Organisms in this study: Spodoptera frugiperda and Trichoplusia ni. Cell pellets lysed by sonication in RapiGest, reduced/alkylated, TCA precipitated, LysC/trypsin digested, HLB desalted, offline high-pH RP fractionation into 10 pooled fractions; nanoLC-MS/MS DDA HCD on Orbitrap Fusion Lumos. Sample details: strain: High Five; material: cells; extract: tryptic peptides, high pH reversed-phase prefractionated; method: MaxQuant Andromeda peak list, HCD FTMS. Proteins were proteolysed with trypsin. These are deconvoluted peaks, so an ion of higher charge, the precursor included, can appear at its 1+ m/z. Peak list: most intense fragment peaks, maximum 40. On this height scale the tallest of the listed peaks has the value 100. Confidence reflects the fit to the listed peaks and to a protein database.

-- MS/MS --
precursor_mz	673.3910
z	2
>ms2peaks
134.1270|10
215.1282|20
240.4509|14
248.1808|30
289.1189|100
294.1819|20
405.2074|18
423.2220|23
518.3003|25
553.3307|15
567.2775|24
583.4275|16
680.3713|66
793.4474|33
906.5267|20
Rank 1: QLPTLLLFTDGK, fairly confident, 90%
Modifications: none | Elemental formula: C63H104N14O18 | Calculated monoisotopic mass: 1344.7653 Da | Precursor error: +1.6 ppm | From protein: Thioredoxin-related transmembrane protein 2 homolog (LOC113507079, A0A7E5WZW3) | Position in protein: 203-214 | Organism: Trichoplusia ni | Stretches of unproven order: Q1-T4, F8-K12
Assignments: {"567.2775": "y5", "680.3713": "y6", "793.4474": "y7", "906.5267": "y8", "553.3307": "b5", "423.2220": "b4-17"}